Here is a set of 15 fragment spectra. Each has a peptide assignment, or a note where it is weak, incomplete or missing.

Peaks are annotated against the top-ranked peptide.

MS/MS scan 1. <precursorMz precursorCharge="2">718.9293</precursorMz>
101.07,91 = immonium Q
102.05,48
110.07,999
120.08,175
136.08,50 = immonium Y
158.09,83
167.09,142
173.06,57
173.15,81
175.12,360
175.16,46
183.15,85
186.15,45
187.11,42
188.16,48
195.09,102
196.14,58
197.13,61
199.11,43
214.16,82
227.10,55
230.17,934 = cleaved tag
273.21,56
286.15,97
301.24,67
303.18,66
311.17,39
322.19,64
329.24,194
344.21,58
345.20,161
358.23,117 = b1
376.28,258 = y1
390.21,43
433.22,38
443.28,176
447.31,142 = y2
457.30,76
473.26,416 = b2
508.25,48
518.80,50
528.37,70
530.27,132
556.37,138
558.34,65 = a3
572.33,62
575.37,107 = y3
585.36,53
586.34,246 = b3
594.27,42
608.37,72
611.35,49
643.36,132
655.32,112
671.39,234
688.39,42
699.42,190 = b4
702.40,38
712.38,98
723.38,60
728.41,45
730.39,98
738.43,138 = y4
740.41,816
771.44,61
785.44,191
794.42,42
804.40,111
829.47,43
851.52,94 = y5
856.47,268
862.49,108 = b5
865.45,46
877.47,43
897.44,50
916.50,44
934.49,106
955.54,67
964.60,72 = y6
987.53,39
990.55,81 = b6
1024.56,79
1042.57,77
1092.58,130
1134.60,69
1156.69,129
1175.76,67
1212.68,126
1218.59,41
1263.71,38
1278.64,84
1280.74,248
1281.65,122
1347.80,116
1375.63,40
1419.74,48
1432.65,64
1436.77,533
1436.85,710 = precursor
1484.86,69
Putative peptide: (+229.16)-QDILYQAK(+229.16)
Reliability: near certain, 99%

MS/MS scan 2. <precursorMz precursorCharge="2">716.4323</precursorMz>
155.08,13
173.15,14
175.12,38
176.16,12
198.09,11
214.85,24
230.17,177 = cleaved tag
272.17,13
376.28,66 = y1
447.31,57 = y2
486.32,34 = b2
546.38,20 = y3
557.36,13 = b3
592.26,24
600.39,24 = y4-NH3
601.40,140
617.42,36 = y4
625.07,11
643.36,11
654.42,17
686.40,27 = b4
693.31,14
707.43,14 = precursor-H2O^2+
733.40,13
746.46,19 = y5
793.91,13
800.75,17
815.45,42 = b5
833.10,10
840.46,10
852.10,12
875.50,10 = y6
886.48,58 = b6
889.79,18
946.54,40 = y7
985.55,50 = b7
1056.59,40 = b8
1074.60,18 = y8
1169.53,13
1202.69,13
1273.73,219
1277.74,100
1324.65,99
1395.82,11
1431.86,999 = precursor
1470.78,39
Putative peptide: K(+229.16)QAEEAVAK(+229.16)
Reliability: very likely, 85%
Alternative assignments: (+229.16)-KQAEEAVAK(+229.16), long shot, 15%
The fragments leave the site open.

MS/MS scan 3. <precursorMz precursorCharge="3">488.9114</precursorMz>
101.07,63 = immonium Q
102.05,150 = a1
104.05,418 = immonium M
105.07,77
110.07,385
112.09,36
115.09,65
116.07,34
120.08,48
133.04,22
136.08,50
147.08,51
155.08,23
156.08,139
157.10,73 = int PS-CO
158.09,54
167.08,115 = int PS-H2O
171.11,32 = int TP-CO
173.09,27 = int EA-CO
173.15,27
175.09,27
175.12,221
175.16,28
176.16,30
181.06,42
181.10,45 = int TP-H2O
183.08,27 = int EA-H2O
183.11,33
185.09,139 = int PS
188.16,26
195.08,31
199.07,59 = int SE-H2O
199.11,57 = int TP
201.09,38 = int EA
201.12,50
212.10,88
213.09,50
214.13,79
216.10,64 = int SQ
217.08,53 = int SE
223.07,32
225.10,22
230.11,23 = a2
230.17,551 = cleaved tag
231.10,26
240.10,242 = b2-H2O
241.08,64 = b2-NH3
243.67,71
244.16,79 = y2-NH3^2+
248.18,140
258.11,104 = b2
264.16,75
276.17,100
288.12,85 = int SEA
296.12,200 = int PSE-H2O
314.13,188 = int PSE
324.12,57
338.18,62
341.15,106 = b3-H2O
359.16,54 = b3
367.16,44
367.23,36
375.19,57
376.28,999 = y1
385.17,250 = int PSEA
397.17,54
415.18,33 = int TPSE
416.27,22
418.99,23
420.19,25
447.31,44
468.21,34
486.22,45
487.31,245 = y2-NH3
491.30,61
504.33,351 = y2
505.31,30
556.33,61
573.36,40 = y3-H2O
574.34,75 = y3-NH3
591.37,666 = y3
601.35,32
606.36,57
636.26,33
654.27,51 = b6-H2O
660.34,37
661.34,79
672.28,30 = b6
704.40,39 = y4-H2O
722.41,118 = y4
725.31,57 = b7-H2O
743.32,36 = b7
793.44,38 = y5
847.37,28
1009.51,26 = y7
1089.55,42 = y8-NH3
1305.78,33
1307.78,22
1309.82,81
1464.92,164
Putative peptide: EQTPSEAMSQK(+229.16)
Reliability: near certain, 99%

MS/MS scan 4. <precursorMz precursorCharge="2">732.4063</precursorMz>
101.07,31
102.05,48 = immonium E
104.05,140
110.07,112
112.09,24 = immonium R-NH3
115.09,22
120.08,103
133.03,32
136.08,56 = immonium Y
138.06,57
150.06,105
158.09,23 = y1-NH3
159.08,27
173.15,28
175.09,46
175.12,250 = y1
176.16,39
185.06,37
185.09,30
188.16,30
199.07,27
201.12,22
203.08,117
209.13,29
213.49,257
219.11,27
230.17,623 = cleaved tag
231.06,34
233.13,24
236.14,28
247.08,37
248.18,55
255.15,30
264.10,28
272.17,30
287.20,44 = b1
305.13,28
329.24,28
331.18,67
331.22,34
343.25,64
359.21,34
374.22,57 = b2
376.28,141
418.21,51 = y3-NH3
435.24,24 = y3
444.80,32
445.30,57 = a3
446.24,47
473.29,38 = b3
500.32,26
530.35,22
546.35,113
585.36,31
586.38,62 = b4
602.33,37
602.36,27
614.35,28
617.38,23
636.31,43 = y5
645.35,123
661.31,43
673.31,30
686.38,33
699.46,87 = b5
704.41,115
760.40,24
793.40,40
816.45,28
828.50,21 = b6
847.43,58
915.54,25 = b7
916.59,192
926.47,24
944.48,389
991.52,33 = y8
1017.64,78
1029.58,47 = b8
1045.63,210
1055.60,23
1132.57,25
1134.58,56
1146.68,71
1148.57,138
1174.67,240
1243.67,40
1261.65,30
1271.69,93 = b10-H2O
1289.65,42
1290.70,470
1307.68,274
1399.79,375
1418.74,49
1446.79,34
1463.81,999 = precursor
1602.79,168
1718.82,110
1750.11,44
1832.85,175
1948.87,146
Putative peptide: (+229.16)-GSVLLESNPYR
Reliability: very likely, 90%

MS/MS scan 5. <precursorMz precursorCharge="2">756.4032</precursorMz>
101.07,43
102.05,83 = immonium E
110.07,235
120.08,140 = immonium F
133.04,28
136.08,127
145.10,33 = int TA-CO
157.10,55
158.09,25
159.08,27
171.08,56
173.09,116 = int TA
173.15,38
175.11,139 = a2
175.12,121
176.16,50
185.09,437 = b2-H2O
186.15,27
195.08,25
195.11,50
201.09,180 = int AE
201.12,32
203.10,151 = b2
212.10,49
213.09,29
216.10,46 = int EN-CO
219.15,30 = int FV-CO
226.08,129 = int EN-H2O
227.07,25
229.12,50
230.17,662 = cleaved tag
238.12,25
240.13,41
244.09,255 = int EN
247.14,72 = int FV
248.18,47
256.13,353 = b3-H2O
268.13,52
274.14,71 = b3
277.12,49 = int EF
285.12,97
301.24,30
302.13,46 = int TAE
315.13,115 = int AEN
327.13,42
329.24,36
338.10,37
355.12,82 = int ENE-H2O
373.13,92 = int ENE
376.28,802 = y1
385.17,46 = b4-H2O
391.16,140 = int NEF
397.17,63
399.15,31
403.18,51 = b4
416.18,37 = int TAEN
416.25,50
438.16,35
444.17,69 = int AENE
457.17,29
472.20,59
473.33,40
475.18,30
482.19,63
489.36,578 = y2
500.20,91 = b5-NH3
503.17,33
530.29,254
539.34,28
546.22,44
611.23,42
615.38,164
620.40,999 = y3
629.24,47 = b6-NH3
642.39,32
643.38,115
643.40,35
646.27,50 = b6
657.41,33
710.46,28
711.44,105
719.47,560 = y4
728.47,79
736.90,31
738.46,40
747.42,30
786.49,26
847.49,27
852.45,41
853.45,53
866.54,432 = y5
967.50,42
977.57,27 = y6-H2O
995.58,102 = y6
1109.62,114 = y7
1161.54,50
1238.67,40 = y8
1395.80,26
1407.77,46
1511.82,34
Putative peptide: TTAENEFVMLK(+229.16)
Reliability: near certain, 99%

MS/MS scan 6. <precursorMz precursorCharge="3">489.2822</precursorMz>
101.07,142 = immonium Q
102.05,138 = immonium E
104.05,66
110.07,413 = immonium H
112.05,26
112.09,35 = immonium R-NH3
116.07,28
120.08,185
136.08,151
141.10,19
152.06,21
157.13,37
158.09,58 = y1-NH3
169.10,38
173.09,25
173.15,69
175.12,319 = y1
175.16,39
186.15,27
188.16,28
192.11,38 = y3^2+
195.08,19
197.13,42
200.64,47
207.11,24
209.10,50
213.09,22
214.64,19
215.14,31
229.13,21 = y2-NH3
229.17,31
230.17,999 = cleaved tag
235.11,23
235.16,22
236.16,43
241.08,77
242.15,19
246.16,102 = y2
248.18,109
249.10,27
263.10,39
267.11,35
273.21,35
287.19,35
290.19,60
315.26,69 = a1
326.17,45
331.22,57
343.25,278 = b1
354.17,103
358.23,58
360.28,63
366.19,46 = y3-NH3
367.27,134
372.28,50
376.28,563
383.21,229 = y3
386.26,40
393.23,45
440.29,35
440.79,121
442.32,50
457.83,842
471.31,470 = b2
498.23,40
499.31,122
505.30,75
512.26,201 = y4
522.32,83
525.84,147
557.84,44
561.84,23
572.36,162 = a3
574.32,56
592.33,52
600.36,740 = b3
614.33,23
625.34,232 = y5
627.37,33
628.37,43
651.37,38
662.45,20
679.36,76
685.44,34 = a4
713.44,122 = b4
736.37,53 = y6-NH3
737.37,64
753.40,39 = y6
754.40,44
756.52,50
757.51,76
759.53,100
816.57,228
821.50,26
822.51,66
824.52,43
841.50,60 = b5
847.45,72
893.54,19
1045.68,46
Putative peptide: (+229.16)-LQELQLEHAR
Reliability: near certain, 99%

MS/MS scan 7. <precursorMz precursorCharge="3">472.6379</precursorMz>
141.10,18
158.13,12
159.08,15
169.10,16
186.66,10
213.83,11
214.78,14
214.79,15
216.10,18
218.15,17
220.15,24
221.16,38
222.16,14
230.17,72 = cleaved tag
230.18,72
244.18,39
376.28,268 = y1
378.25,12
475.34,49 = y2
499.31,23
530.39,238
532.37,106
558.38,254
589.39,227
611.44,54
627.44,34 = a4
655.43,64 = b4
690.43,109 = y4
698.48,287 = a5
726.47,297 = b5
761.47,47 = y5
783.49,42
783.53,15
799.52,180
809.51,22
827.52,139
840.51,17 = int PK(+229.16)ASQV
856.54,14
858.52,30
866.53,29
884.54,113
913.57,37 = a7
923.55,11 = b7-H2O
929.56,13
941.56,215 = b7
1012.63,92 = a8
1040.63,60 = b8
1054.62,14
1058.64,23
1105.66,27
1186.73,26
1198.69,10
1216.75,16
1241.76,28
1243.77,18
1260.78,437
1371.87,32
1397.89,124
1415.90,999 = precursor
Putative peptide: LSPK(+229.16)ASQVK(+229.16)
Reliability: very likely, 90%
Alternative assignments: LSK(+229.16)PASQVK(+229.16), long shot, 5%
Two adjacent residues could be the other way round.

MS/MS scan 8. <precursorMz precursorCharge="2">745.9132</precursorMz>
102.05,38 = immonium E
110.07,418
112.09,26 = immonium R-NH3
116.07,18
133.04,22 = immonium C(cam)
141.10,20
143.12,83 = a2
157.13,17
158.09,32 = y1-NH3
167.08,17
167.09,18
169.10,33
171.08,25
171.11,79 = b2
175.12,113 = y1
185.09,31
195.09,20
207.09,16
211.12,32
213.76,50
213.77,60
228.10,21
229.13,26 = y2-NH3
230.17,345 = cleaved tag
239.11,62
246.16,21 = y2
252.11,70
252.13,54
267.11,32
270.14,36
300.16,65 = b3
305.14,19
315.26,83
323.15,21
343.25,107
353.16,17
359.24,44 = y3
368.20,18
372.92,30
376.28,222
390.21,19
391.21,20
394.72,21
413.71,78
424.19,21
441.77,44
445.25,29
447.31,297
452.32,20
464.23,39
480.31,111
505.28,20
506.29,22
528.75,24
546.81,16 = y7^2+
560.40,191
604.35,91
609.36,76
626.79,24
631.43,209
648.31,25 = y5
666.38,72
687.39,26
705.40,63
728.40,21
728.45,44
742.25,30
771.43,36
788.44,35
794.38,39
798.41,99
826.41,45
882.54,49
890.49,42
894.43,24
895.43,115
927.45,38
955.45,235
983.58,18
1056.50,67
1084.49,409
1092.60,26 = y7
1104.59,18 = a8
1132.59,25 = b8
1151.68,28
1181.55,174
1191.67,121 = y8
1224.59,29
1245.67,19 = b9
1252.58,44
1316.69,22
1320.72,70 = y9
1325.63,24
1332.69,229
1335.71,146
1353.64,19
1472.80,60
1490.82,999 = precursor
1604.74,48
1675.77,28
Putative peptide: GLEVSK(+229.16)C(+57.02)EIAR
Reliability: very likely, 85%

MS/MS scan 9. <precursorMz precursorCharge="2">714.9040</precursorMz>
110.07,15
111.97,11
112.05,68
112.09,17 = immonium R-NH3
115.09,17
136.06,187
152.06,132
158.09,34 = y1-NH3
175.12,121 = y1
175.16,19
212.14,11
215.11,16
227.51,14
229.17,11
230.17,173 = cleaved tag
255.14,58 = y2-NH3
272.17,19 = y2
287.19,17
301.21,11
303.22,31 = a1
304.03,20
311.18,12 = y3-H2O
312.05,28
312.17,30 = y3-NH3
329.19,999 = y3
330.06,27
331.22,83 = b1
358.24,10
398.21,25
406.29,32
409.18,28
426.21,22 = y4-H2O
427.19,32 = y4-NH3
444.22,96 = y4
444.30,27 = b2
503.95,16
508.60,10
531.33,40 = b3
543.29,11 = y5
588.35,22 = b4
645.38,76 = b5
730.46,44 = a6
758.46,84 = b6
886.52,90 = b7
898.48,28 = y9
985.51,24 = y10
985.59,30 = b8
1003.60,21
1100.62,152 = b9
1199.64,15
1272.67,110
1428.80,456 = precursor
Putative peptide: (+229.16)-TLSGGIQVN(+0.98)GPR
Reliability: near certain, 99%

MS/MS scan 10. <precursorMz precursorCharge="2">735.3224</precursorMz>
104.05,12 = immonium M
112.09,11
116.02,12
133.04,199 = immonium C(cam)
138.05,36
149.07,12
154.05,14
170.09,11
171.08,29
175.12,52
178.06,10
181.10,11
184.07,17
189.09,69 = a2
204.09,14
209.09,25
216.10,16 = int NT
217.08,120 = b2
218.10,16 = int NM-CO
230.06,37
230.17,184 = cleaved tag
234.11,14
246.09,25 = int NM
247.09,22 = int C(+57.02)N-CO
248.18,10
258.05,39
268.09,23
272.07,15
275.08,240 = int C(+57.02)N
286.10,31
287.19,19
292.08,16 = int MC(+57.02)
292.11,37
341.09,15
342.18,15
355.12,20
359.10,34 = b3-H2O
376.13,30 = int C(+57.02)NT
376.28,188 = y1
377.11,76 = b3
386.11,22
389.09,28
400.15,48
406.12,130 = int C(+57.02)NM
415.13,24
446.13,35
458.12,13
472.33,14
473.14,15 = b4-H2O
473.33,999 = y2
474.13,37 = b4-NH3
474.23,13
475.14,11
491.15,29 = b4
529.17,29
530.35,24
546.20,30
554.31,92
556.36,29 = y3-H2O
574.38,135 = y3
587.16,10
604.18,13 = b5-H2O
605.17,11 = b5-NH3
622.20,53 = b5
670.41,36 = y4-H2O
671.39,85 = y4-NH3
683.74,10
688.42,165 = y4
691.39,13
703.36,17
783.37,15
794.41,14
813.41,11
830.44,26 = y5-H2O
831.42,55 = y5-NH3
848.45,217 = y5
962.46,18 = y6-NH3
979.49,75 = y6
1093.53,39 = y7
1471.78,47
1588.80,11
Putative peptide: SEC(+57.02)NMC(+57.02)NTPK(+229.16)
Reliability: near certain, 99%

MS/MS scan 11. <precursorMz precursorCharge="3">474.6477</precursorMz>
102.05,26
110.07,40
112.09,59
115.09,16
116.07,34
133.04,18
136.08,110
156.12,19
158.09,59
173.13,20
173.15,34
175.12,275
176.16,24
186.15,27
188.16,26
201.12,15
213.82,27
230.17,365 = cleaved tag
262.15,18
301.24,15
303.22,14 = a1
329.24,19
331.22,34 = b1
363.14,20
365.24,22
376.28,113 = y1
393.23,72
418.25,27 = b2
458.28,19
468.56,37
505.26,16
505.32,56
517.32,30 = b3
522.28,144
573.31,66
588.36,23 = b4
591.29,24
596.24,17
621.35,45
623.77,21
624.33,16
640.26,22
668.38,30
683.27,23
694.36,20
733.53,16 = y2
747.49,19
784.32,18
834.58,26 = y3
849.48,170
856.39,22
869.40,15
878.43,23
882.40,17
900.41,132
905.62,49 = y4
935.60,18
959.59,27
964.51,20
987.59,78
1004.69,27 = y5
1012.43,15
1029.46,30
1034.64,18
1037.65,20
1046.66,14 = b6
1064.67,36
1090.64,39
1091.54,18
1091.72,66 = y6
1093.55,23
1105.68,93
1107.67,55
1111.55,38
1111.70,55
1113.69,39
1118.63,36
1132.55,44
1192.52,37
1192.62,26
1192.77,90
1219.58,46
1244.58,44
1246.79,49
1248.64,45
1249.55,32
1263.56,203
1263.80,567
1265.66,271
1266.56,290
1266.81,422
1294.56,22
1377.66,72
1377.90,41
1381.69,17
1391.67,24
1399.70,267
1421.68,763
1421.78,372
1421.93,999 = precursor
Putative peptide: (+229.16)-TSVATK(+229.16)K(+229.16)
Reliability: very likely, 90%

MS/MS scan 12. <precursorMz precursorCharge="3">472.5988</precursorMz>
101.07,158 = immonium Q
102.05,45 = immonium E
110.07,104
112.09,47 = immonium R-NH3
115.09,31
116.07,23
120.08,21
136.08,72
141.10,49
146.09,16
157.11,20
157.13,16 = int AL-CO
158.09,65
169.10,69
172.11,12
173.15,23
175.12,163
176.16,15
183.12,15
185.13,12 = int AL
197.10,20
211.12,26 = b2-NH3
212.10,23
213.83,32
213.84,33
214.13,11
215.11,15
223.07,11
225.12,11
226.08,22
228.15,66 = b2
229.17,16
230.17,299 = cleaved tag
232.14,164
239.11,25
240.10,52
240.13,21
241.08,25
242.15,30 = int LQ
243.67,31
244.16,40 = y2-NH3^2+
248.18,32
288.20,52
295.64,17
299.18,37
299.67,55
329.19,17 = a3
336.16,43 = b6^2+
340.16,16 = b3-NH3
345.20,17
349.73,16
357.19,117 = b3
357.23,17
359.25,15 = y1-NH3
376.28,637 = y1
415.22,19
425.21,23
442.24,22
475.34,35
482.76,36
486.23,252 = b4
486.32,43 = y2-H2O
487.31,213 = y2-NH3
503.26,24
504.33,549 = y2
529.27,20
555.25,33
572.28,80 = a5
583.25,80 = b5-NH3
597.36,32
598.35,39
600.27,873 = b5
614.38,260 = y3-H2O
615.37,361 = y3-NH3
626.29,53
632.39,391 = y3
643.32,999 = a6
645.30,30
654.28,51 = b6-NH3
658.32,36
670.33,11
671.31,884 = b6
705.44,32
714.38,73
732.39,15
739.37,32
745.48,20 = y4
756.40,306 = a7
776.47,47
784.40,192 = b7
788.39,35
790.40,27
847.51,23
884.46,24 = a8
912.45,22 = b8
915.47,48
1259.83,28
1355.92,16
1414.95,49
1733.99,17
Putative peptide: RAEENALQQK(+229.16)
Reliability: near certain, 99%

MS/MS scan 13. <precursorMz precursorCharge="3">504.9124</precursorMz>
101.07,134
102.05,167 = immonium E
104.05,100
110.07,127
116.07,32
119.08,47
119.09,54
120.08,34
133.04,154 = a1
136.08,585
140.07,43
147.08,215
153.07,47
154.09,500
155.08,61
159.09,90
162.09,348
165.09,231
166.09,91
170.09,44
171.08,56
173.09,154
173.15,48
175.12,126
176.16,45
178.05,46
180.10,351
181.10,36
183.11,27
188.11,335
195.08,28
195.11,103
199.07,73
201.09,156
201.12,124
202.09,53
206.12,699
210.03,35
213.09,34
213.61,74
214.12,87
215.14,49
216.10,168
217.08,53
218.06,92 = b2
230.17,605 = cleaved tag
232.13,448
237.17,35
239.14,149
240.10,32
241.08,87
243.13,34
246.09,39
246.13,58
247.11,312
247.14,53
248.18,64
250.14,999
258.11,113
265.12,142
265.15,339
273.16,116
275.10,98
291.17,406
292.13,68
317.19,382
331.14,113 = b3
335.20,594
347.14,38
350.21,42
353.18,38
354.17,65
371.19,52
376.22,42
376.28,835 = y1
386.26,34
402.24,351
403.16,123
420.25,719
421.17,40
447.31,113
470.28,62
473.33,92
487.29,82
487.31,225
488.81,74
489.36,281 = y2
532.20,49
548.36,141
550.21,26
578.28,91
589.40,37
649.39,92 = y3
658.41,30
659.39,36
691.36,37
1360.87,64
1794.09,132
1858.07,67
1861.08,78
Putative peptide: C(+57.02)GLTDSETC(+57.02)LK(+229.16)
Reliability: toss-up, 50%

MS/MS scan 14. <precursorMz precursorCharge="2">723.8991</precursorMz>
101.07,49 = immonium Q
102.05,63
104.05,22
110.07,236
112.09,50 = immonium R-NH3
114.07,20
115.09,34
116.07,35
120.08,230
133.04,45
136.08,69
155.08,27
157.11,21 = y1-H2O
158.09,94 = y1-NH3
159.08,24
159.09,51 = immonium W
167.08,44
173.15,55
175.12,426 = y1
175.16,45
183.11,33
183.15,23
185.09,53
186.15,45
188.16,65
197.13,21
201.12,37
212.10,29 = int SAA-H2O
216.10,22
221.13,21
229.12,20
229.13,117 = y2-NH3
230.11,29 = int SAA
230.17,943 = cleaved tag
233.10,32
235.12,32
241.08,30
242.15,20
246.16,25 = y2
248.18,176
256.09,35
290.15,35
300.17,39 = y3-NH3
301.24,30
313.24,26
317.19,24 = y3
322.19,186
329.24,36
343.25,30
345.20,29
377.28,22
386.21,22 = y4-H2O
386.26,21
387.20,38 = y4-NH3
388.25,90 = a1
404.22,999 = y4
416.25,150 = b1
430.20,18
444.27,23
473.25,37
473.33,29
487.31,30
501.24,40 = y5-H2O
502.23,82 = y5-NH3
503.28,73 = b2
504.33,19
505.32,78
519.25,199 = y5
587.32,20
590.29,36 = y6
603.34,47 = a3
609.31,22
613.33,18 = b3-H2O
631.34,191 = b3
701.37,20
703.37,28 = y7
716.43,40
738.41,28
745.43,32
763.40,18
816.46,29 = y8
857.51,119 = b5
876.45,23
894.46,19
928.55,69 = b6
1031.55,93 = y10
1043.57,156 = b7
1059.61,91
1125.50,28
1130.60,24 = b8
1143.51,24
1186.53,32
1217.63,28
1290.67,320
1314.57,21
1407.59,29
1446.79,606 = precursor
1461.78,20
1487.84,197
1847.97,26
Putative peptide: (+229.16)-WSQLLAN(+0.98)SAAR
Reliability: near certain, 99%

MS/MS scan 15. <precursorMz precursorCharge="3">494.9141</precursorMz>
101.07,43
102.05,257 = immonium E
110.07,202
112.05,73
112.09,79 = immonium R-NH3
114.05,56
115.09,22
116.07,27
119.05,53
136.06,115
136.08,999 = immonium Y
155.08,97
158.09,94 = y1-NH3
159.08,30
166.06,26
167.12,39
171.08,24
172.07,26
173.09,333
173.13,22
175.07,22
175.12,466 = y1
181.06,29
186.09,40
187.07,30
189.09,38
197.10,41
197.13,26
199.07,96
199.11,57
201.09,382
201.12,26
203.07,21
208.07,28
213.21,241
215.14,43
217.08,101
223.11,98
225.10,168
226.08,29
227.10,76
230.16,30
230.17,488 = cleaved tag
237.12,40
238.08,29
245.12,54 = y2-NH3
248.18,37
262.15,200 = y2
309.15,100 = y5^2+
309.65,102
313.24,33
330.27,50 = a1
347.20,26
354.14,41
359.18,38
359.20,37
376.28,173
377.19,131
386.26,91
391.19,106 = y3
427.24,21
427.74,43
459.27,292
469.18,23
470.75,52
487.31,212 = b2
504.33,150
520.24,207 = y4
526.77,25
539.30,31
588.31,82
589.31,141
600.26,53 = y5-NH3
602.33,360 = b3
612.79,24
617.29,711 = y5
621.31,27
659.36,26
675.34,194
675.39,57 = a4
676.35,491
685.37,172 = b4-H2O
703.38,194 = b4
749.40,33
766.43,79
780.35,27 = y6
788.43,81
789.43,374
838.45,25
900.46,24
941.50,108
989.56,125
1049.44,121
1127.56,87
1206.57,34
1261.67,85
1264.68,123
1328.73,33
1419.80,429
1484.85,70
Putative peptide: K(+229.16)EDTYPEESR
Reliability: near certain, 98%

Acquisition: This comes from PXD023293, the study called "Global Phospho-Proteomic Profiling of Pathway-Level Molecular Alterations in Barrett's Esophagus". The sample comes from Homo sapiens. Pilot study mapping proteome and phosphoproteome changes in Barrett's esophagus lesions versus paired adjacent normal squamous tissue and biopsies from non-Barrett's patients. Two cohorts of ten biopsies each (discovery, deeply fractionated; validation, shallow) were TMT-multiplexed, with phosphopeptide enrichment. Protease used: trypsin. Analysis was carried out on Q Exactive HF-X. Fragment m/z values are singly charged equivalents where a charge could be assigned, and as recorded otherwise.